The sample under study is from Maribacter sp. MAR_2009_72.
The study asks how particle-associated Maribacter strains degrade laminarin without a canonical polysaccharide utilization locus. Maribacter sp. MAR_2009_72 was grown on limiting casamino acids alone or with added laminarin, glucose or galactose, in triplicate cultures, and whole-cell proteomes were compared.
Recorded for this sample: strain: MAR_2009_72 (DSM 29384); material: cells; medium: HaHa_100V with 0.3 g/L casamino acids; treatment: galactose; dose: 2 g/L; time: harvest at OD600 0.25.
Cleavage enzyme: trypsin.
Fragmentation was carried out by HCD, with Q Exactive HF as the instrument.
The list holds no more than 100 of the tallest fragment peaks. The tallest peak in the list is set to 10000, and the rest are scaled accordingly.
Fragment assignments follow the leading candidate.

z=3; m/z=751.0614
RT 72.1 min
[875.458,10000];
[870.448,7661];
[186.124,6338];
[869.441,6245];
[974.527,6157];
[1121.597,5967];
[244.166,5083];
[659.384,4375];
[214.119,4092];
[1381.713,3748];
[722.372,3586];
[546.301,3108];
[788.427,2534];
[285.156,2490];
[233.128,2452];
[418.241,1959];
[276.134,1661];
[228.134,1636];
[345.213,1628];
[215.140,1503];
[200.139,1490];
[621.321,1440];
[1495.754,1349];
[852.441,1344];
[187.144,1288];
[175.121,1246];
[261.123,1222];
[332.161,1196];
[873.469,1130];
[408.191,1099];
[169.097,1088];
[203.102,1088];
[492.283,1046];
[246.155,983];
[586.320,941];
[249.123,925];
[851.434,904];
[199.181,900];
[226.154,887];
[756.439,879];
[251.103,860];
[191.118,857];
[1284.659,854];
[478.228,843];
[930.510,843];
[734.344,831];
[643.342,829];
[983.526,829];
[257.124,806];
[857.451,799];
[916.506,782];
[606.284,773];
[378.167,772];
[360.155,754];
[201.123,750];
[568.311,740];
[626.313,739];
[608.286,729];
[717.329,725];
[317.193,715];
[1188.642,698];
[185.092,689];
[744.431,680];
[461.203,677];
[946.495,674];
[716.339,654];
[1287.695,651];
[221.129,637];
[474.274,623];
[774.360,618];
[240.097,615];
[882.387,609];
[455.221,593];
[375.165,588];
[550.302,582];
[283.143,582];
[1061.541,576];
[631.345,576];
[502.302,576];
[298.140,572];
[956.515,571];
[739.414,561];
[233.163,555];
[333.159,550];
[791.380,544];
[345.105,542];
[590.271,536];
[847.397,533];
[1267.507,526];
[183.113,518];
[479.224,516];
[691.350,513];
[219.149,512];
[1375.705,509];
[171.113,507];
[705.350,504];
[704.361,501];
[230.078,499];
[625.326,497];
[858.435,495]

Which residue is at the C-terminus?
Arginine (R).

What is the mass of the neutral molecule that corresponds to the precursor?
Using (m/z − 1.00728) × 3, the mass is 2250.162 Da.

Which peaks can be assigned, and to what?
y1+ +R = 175.121, y2+ +A = 246.155, y3+ +A = 317.193, y4+ +T = 418.241, y5+ +Q = 546.301, y6+ +I = 659.384, y7+ +E = 788.427, y8+ +S = 875.458, y9+ +V = 974.527, y10+ +F = 1121.597, y11+ +Y = 1284.659, y12+ +P = 1381.713, y13+ +N = 1495.754, b2+ +NV = 214.119, b3+ +A = 285.156, b6+ +STL = 586.320, b7+ +G = 643.342, y8-H2O+ = 857.451, y8-NH3+ = 858.435, y9-H2O+ = 956.515, b5-H2O+ = 455.221, b6-H2O+ = 568.311, b7-H2O+ = 625.326, b7-NH3+ = 626.313, a2+ = 186.124, internal VA = 171.113, internal TL-CO = 187.144, internal IN-CO = 200.139, internal TL = 215.140, internal IN = 228.134, internal PY-CO = 233.128, internal PY = 261.123, internal NPY = 375.165, internal PYF = 408.191

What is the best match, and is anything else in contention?
NVASTLGINPYFVSEIQTAAR [near certain]

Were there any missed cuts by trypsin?
Missed cleavages: none.

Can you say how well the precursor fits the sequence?
Compared with the calculated m/z (751.0621), the error amounts to -0.9 ppm.

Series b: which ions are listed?
b2, b3, b6 and b7.

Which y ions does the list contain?
y1, y2, y3, y4, y5, y6, y7, y8, y9, y10, y11, y12 and y13.